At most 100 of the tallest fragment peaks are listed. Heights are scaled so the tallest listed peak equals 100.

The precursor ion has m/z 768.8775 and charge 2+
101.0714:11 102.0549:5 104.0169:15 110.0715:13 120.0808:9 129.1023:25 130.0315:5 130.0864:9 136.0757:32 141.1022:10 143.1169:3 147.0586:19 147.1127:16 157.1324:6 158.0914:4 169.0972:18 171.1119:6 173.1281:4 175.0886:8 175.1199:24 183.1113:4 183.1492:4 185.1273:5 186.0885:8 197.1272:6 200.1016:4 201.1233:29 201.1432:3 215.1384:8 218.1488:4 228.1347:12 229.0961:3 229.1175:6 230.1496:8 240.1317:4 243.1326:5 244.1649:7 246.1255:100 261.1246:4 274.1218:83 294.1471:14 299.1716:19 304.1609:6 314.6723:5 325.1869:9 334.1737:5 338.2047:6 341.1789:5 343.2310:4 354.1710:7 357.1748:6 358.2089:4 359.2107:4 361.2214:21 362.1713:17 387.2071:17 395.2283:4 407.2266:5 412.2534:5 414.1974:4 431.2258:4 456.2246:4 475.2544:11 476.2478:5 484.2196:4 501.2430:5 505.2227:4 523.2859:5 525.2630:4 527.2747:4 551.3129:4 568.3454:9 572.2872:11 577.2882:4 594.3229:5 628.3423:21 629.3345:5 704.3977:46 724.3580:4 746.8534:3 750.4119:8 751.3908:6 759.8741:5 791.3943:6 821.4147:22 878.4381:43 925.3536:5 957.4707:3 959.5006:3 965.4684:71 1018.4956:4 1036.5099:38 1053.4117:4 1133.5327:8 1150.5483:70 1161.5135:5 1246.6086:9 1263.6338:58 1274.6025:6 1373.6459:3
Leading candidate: C(pam)VINASGPFTDSVR
Conf.: 70%
Measured neutral mass: 1535.740 Da
Fragment assignments: 120.0808 [F immonium], 147.0586 [a1], 158.0914 [y1-NH3], 175.1199 [y1], 186.0885 [internal NA], 228.1347 [internal IN], 246.1255 [a2], 274.1218 [b2], 299.1716 [internal INA], 359.2107 [a3], 361.2214 [y3], 387.2071 [b3], 476.2478 [y4], 484.2196 [b4-NH3], 501.2430 [b4], 572.2872 [b5], 577.2882 [y5], 724.3580 [y6], 759.8741 [precursor-H2O(2+)], 821.4147 [y7], 878.4381 [y8], 965.4684 [y9], 1018.4956 [y10-H2O], 1036.5099 [y10], 1133.5327 [y11-NH3], 1150.5483 [y11], 1246.6086 [y12-NH3], 1263.6338 [y12]

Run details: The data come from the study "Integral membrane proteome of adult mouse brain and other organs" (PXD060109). Taxon: Mus musculus. Recorded for this sample: genotype: wild type; material: skeletal muscle; extract: integral membrane fraction (carbonate-extracted); time: adult. Digest: trypsin.